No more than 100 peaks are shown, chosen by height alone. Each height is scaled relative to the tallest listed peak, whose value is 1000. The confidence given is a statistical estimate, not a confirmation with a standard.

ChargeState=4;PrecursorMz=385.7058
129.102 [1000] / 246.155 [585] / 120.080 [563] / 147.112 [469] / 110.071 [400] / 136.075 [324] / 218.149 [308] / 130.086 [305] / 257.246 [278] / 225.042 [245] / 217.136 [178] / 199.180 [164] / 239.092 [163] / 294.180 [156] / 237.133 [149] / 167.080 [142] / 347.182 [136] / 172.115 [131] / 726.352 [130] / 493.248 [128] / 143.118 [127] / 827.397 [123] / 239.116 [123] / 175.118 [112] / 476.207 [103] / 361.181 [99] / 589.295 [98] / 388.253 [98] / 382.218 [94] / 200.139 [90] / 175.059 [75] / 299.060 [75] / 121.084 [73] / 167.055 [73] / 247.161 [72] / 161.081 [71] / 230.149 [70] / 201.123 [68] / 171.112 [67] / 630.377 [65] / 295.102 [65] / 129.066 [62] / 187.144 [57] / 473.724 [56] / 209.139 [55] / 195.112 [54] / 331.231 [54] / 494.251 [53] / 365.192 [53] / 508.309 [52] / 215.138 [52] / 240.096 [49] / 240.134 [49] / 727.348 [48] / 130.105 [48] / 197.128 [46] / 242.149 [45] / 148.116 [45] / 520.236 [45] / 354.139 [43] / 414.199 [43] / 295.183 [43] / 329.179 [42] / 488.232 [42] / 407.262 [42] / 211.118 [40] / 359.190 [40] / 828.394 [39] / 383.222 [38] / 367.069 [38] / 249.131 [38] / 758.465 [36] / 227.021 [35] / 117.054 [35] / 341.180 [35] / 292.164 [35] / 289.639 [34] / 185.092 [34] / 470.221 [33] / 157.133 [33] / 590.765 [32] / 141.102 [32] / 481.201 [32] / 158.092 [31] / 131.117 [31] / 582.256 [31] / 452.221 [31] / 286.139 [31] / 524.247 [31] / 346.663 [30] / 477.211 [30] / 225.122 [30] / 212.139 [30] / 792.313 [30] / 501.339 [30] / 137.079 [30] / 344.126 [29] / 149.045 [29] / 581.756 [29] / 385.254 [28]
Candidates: {"TKEEMYKELGLAK": "99%"}
Modifications: none
Elemental formula: C68H114N16O22S
Monoisotopic mass: 1538.8014 Da
Bond coverage: 10 of 12
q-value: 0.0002
Protein: Arsenate reductase (arsC, A0A0K2GC24)
Location: 61-73
Organism: Nitrospira moscoviensis
Observed mass: 1538.794 Da
Assignments:
  129.102 y1-H2O
  130.086 y1-NH3
  130.105 y1-H2O 13C
  136.075 Imm-Y
  137.079 Imm-Y 13C
  147.112 y1
  148.116 y1 13C
  200.139 y2-H2O
  201.123 y2-NH3
  212.139 b2-H2O
  218.149 y2
  230.149 b2
  242.149 internal-GLA
  331.231 y3
  341.180 b3-H2O
  359.190 b3
  388.253 y4
  470.221 b4-H2O
  488.232 b4
  501.339 y5
  520.236 b8(2+)
  630.377 y6
  758.465 y7
Likely co-fragmented peptide: MLIDTHTHLDDAR, 4+, precursor 385.19. Ions: y1 175.118, y2 246.155, y3 361.181, y4 476.207, y6 726.352, y7 827.397

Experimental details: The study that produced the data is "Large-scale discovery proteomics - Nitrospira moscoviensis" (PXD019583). organism=Nitrospira moscoviensis. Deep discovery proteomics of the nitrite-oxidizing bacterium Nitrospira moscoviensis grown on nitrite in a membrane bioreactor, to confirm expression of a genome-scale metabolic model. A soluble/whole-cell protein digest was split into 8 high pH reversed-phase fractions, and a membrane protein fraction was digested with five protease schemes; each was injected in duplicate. The sample: run type: fraction series; strain: M-1; genome: NZ_CP011801.1; material: cells; medium: NOB mineral salts medium with nitrite; setting: membrane bioreactor, steady state; extract: soluble protein fraction, high pH reversed-phase fractionated; fraction: high pH fraction 3. Protease used: trypsin. Measurements were performed with Q Exactive as the instrument.